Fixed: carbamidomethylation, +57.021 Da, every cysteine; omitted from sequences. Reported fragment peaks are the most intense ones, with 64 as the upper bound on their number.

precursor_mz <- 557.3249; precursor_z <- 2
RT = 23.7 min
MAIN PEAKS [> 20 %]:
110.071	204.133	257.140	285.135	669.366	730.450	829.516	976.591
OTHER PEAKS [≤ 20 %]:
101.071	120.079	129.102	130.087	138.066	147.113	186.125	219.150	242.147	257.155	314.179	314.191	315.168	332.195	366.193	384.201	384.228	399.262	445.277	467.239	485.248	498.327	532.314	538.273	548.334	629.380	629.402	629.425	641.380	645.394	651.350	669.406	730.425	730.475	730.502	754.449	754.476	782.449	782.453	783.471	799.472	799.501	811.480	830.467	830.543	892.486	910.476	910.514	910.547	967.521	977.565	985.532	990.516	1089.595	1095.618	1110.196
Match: HFVTALLQGK (99%)
PTMs: none
Formula: C52H84N14O13
Precursor neutral mass: 1112.635 Da
Explained peaks:
m/z 101.071: immonium Q
m/z 110.071: immonium H
m/z 120.079: immonium F
m/z 129.102: y1-H2O
m/z 130.087: y1-NH3
m/z 147.113: y1
m/z 186.125: y2-H2O
m/z 204.133: y2
m/z 242.147: int. LQ
m/z 257.140: a2
m/z 285.135: b2
m/z 314.179: y3-H2O
m/z 315.168: y3-NH3
m/z 332.195: y3
m/z 366.193: b3-H2O
m/z 384.201: b3
m/z 399.262: int. TALL
m/z 445.277: y4
m/z 467.239: b4-H2O
m/z 485.248: b4
m/z 538.273: b5-H2O
m/z 629.402: y6
m/z 641.380: a6
m/z 651.350: b6-H2O
m/z 669.366: b6
m/z 730.450: y7
m/z 782.453: b7
m/z 829.516: y8
m/z 910.514: b8
m/z 967.521: b9
m/z 976.591: y9

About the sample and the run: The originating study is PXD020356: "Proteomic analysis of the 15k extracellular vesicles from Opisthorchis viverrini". Sample origin: Opisthorchis viverrini. Sample details: material: extracellular vesicles pelleting at 15,000 g (microvesicles); extract: EV cargo (luminal) proteins. The digestion used trypsin. Which instrument? TripleTOF 6600.